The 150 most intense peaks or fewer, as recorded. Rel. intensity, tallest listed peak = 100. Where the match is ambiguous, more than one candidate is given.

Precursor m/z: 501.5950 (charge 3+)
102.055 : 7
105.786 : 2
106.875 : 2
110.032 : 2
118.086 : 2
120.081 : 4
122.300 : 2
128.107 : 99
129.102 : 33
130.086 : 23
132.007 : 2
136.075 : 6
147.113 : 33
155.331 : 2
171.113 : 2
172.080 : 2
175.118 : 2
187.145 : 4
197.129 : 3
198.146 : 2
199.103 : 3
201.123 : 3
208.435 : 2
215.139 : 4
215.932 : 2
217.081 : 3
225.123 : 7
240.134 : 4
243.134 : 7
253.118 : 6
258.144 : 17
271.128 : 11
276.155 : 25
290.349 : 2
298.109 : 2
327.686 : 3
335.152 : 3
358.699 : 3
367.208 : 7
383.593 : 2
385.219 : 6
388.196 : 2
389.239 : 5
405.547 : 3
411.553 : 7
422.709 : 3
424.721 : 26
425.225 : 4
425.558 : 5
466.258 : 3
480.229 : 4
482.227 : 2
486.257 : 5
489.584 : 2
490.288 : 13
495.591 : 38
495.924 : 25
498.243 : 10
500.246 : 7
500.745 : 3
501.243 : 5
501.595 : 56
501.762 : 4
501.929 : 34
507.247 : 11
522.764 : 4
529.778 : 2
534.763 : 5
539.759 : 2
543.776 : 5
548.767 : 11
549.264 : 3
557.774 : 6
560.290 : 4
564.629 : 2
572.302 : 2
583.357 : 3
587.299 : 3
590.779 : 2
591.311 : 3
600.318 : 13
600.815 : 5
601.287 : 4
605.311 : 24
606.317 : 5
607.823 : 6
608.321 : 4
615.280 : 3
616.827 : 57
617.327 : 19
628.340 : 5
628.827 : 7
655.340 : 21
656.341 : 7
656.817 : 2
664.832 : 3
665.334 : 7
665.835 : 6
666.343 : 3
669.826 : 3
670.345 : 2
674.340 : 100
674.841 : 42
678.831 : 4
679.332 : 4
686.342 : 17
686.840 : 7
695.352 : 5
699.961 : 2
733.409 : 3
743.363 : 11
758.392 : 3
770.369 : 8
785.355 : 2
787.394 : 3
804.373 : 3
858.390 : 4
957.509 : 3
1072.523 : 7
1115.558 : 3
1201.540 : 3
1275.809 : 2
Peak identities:
102.06  Imm-E
128.11  a1+
129.10  y1-H2O+
130.09  y1-NH3+
147.11  y1+
187.15  int(TI-CO)
197.13  int(TI-H2O)
215.14  int(TI)
217.08  int(DT)
243.13  a2+
253.12  b2-H2O+
258.14  y2-H2O+
271.13  b2+
276.16  y2+
367.21  y6++
385.22  int(DLR)
389.24  y3+
411.55  y10+++
424.72  y7++
425.23  y7++ isotope
490.29  y4+
495.59  parent-H2O+++
495.92  parent-H2O+++ isotope
498.24  b8-H2O++
500.25  int(DLRD)
501.60  parent+++
501.93  parent+++ isotope
507.25  b8++
548.77  b9-H2O++
549.26  b9-H2O++ isotope
557.77  b9++
560.29  y9++
587.30  y5-H2O+
605.31  y5+
606.32  y5+ isotope
607.82  y10-H2O++
608.32  y10-H2O++ isotope
616.83  y10++
617.33  y10++ isotope
655.34  b5+
656.34  b5+ isotope
665.33  y11-H2O++
665.84  y11-H2O++ isotope
669.83  b11-H2O++
674.34  y11++
674.84  y11++ isotope
678.83  b11++
679.33  b11++ isotope
733.41  y6+
770.37  b6+
Best hit: (+42.01)-LDLRDDKDTIEK
P(correct): 0.99
Modified residues: acetylation on the N-terminus
Theoretical neutral mass: 1501.7624 Da

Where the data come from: Biological source: Homo sapiens. Enzymatic digestion was performed using trypsin. The spectra were recorded with HCD fragmentation.